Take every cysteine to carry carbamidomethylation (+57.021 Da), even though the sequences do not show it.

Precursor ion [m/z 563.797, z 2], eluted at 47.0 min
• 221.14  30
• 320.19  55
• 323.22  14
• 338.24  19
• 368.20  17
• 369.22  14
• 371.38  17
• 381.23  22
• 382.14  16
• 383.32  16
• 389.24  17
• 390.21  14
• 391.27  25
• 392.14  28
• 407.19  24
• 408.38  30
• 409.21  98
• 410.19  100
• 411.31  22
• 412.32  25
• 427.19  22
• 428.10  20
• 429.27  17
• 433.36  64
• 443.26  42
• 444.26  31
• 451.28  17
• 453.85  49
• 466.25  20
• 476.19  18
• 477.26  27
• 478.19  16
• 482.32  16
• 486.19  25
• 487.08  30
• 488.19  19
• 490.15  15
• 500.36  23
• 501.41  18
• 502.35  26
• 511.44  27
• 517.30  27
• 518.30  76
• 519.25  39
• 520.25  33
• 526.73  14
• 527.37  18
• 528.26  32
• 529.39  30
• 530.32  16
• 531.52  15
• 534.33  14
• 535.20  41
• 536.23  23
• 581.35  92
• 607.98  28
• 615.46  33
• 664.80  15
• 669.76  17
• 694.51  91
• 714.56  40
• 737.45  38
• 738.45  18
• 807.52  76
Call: GYVLLDQYR - 0.99
Molecular formula: C52H79N13O15 | Measured neutral mass: 1125.579 Da | Order taken from the database: G1-Y2, Y8-R9
Annotated peaks: 221.14 b2, 320.19 b3, 338.24 y2, 433.36 b4, 453.85 y7++, 466.25 y3, 581.35 y4, 694.51 y5, 807.52 y6

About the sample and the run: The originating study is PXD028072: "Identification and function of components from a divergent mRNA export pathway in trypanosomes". Material from Trypanosoma cruzi Dm28c was analysed. Conditions of this sample: strain: Dm28c; treatment: pull-down bait TceIF4AIII. The proteins were cleaved with trypsin. Spectrometer: LTQ Orbitrap XL ETD. Fragments were measured at unit resolution, so match them within 0.5 m/z.